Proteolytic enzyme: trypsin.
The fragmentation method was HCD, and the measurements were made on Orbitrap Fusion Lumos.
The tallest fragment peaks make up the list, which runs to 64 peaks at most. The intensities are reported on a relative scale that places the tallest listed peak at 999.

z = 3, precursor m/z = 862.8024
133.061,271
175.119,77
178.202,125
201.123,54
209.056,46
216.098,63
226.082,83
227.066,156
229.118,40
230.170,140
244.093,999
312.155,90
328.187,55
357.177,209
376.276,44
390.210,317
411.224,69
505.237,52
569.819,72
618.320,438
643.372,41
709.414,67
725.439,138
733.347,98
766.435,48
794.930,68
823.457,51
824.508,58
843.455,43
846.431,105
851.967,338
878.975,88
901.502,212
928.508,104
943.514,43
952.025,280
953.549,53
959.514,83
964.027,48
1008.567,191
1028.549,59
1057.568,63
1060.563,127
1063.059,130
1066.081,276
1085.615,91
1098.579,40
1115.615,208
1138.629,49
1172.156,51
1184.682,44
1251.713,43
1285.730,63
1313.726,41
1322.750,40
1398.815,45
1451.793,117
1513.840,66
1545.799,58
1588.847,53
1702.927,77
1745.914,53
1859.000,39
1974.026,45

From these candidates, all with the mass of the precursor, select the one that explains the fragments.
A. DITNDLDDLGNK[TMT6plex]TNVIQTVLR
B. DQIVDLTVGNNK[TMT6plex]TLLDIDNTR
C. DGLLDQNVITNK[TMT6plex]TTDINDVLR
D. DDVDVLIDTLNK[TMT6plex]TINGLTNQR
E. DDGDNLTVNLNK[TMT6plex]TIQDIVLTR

Candidate B, DQIVDLTVGNNK[TMT6plex]TLLDIDNTR. Series b and y, matched ions: 2 for A, 21 for B, 1 for C, 2 for D and 1 for E.

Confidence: confident, 99%
Fragment annotation:
y1 175.12
internal TV 201.12
a2 216.10
b2-18 226.08
b2-17 227.07
internal DL 229.12
whole tag 230.17
b2 244.09
internal IVD 328.19
b3 357.18
y3 390.21
y4 505.24
y5 618.32
internal GNNK[TMT6plex] 643.37
y10^2+ 709.41
y6 733.35
y11^2+ 766.44
y12^2+ 823.46
y13-17^2+ 843.46
y7 846.43
y13^2+ 851.97
y14^2+ 901.50
y15-17^2+ 943.51
y15^2+ 952.03
y8 959.51
y16^2+ 1008.57
y17-17^2+ 1057.57
y9 1060.56
y17^2+ 1066.08
y18^2+ 1115.62
y19^2+ 1172.16
y11-18 1513.84
y13 1702.93